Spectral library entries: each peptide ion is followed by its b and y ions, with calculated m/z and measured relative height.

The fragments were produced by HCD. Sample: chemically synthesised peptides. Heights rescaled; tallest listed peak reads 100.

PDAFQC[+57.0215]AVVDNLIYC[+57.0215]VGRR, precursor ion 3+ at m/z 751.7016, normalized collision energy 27
175.12	7	y1+
213.09	39	b2+
284.12	50	b3+
405.71	2	y6++
431.19	16	b4+
559.25	11	b5+
575.81	21	y9++
633.32	7	y10++
682.86	18	y11++
719.28	3	b6+
732.39	25	y12++
767.91	42	y13++
847.93	100	y14++
889.39	3	b8+
911.96	87	y15++
985.49	56	y16++
1021.01	51	y17++
1078.52	41	y18++
1103.48	3	b10+

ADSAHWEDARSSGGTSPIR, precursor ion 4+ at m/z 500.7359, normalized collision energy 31
175.12	17	y1+
187.07	23	b2+
193.13	20	y3++
236.65	5	y4++
274.10	2	b3+
288.20	8	y2+
385.26	57	y3+
472.29	16	y4+
482.20	7	b5+
544.79	100	y11++
552.60	56	y15+++
576.28	13	y16+++
602.31	17	y12++
605.29	64	y17+++
643.63	74	y18+++
666.83	35	y13++
685.79	3	b13++
687.38	3	y7+
714.30	17	b14++
759.87	87	y14++
764.82	8	b15++
774.41	2	y8+
797.32	2	b7+
808.34	2	b16++
828.40	16	y15++
861.44	2	y9+
863.92	2	y16++
912.35	6	b8+

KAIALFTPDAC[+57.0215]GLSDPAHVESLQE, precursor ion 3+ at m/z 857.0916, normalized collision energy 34
148.06	93	y1+
200.14	8	b2+
276.12	54	y2+
313.22	25	b3+
384.26	46	b4+
389.20	5	y3+
476.24	4	y4+
497.34	62	b5+
514.79	6	b10++
623.32	6	b12++
644.41	62	b6+
745.46	100	b7+
841.41	9	y7+
933.46	16	b18++
957.54	22	b9+
983.00	9	b19++
1009.49	22	y9+
1028.58	26	b10+
1047.52	16	b20++
1091.04	14	b21++
1124.52	7	y10+
1147.58	8	b22++
1188.61	6	b11+
1211.55	10	y11+
1245.63	23	b12+
1560.77	5	b15+

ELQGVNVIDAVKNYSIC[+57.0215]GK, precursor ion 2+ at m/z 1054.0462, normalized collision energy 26
204.13	34	y2+
364.16	53	y3+
564.28	25	y5+
740.39	50	b7+
790.91	40	y14++
841.39	43	y7+
868.95	27	y16++
932.98	39	y17++
969.48	42	y8+
989.52	31	y18++
1139.59	63	y10+
1254.61	85	y11+
1367.70	100	y12+
1466.77	30	y13+
1543.81	25	b14+
1580.81	58	y14+
1736.90	23	y16+